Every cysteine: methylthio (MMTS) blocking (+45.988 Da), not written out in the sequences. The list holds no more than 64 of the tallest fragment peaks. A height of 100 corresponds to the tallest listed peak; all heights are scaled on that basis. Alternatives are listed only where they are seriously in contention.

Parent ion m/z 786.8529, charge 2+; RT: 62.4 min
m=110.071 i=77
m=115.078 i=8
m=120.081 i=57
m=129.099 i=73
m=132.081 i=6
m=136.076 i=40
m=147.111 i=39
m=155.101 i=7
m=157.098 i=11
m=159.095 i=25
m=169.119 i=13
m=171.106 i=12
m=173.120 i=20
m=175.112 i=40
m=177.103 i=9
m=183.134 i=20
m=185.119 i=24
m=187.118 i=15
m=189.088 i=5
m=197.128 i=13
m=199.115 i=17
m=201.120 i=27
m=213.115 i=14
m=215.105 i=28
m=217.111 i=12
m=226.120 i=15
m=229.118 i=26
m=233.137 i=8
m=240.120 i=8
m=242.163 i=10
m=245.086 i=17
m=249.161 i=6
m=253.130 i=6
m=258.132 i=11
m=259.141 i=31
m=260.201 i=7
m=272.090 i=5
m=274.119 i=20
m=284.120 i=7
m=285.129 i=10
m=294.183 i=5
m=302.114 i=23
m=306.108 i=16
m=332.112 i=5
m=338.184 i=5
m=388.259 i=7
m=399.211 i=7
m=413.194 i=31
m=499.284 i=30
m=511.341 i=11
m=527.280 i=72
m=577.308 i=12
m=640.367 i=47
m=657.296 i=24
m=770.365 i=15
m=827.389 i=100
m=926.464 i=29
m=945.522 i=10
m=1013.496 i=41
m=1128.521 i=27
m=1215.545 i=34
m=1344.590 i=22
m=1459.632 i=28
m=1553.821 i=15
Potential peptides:
  IDESDSVGLCGLYR, probability 99%
PTMs: only the fixed ones | Molecular formula: C65H105N17O24S2 | Calculated mass: 1571.6960 Da | Error: -3.0 ppm | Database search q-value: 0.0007 | Measured neutral mass: 1571.691 Da | Peptide ends: one end was not made by the enzyme | Order not shown by the fragments: C10-L12, Y13-R14
Fragment assignments: imm. Y at 136.08 | a2 at 201.12 | b2 at 229.12 | internal DES at 332.11 | y2 at 338.18 | y5 at 657.30 | y6 at 770.37 | y7 at 827.39 | y8 at 926.46 | y9 at 1013.50 | y10 at 1128.52 | y11 at 1215.55 | y12 at 1344.59 | y13 at 1459.63

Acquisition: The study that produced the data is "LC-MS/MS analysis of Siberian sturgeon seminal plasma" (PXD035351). Sampled organism(s): Acipenser baerii. Sample details: material: seminal plasma; treatment: LH-RH injection. The proteins were cleaved with trypsin. Analysis was carried out on Orbitrap Exploris 480.